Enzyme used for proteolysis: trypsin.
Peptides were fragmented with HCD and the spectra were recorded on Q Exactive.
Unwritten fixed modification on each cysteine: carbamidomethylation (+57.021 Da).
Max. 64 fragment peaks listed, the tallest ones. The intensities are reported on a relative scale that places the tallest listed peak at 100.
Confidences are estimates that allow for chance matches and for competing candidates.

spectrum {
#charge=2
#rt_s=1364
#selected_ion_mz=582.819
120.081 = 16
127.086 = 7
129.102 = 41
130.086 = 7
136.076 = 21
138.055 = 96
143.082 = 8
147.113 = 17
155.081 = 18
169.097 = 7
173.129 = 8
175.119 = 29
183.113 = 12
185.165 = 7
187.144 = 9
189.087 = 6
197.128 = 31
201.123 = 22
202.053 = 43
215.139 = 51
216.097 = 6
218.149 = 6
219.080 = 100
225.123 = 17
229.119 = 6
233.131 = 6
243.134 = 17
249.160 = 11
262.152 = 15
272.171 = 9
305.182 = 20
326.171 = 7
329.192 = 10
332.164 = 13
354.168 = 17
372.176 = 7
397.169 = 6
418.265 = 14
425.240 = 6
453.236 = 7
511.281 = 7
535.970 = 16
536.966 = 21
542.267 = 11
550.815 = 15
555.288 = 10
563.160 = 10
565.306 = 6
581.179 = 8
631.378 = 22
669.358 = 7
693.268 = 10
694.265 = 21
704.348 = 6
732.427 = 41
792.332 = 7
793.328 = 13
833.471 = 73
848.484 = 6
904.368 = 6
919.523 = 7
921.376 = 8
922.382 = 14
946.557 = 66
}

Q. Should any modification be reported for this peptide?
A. Yes. To report: oxidation on M2.

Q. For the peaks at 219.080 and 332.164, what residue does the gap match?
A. Gap: 113.084 | Match: leucine or isoleucine (L/I) | Residue mass: 113.084

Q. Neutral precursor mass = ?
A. The neutral mass is 1163.623 Da, from (m/z − 1.00728) × 2.

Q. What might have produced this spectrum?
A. {"AM(+15.99)ITTGGVLSAK": 0.99}

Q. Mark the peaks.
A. 129.102 y1-H2O; 130.086 y1-NH3; 147.113 y1; 155.081 b2-CH4SO; 201.123 y2-NH3; 216.097 int(TGG); 218.149 y2; 219.080 b2; 305.182 y3; 332.164 b3; 418.265 y4; 550.815 p-CH4SO^2; 631.378 y7; 732.427 y8; 833.471 y9; 946.557 y10

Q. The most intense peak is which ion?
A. m/z 219.080 is b2: the first 2 residues (AM), charge 1+.

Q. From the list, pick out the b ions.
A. b2 and b3.

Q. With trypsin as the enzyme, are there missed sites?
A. None were missed.

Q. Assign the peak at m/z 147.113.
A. The peak at m/z 147.113 is the ion y1, which here means the last residue (K), charge 1+.